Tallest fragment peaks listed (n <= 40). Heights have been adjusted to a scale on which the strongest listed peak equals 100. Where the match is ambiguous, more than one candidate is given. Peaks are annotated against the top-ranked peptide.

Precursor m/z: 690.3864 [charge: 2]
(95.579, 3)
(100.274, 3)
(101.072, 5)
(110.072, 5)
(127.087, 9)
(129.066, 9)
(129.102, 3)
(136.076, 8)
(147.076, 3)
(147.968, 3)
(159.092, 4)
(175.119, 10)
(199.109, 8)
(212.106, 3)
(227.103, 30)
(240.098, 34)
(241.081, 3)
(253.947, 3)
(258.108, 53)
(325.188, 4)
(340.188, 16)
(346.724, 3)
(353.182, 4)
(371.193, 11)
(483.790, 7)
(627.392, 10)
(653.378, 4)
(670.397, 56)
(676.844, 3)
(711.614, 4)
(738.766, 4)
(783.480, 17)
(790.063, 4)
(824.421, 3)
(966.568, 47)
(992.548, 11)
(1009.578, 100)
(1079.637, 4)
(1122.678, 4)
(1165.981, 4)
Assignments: 175.12 = y_1 +R | 670.40 = y_5 | 783.48 = y_6 +L | 1009.58 = y_8 +PE | 1122.68 = y_9 +L | 258.11 = b_2 +EQ | 371.19 = b_3 +L | 653.38 = y_5-NH3 | 992.55 = y_8-NH3 | 240.10 = b_2-H2O | 241.08 = b_2-NH3 | 353.18 = b_3-H2O | 199.11 = int(PE-CO) | 227.10 = int(PE) | 325.19 = int(PVQ) | 340.19 = int(LPE) | 101.07 = Q immonium
Candidates, best first:
1) EQLPELPVQK[+43.0058]R [90%]
Modified residues: carbamylation on K10; Formula: C60H102N18O19; Mass error: +1.0 ppm; Matched intensity: 71%; Cleavages seen: 5 of 10; Source protein: Aspartyl/glutamyl-tRNA(Asn/Gln) amidotransferase subunit B (gatB, Q9HVT7); Residues: 293-303

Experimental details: Species: Pseudomonas aeruginosa BWHPSA046. The protein sample was treated with trypsin for digestion. Data acquired on Q Exactive Plus. Fragments with a clear isotope pattern were recalculated as singly charged ions.